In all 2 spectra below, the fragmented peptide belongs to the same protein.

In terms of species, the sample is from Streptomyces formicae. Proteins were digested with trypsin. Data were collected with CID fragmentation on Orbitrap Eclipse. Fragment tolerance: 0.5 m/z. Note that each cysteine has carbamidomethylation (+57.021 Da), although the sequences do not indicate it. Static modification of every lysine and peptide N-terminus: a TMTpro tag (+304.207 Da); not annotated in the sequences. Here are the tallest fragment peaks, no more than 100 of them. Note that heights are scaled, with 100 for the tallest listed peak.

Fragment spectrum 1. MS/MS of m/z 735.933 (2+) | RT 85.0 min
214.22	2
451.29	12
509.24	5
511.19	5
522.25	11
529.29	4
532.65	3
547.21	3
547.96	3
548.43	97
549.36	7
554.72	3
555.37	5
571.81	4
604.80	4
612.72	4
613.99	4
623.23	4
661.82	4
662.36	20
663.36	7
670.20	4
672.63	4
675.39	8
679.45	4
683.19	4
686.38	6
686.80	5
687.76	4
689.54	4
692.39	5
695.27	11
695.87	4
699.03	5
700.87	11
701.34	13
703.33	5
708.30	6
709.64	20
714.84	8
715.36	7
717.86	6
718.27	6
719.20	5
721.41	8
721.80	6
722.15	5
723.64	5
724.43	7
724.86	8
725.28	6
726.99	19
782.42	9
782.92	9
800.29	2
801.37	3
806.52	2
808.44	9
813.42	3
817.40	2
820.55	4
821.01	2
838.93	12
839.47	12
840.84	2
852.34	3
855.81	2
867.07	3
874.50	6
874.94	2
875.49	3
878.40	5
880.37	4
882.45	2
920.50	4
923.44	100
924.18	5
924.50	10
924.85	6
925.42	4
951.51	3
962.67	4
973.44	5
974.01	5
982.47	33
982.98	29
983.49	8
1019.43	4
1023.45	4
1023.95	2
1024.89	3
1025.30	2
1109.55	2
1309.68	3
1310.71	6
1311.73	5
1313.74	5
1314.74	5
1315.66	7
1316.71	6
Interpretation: GFWLDPK (0.99)
Assigned peaks: y1 at 451.29 | b2 at 509.24 | y2 at 548.43 | y2 M+1 at 549.36 | y3 at 663.36 | b3 at 695.27 | precursor-18(2+) at 726.99 | b4 at 808.44 | b5 at 923.44 | y6 at 1109.55

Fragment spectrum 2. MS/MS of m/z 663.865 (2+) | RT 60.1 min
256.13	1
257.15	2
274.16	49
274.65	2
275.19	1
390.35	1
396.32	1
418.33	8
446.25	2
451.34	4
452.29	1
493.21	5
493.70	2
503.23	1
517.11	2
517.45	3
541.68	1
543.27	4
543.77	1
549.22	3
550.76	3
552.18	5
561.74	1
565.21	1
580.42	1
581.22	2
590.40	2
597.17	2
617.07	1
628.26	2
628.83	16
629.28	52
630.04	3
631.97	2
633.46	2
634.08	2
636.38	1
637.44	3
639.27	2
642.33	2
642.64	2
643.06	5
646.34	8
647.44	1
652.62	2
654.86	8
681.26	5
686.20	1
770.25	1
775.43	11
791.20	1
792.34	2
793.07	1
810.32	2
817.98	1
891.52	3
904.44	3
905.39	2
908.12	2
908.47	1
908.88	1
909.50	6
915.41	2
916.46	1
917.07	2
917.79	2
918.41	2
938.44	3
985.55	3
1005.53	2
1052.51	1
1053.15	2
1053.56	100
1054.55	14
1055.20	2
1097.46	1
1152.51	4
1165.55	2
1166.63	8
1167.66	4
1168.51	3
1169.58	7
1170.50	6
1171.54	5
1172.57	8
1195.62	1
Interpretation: IVEEYDVR (0.99)
Assigned peaks: y2 at 274.16 | b1 at 418.33 | b2 at 517.45 | y4 at 552.18 | b3 at 646.34 | b3 M+1 at 647.44 | precursor-18(2+) at 654.86 | y5 at 681.26 | b4 at 775.43 | y6 at 810.32 | y7-18 at 891.52 | y7 at 909.50 | b5 at 938.44 | b6 at 1053.56 | b6 M+1 at 1054.55 | b7 at 1152.51

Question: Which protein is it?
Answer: ABC transporter ATP-binding protein (KY5_5019, A0A291QEU7).

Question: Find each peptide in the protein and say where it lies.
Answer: GFWLDPK (351-357), IVEEYDVR (366-373).

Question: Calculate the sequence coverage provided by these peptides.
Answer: The sequence coverage is 15 of 507 residues, equal to 3%.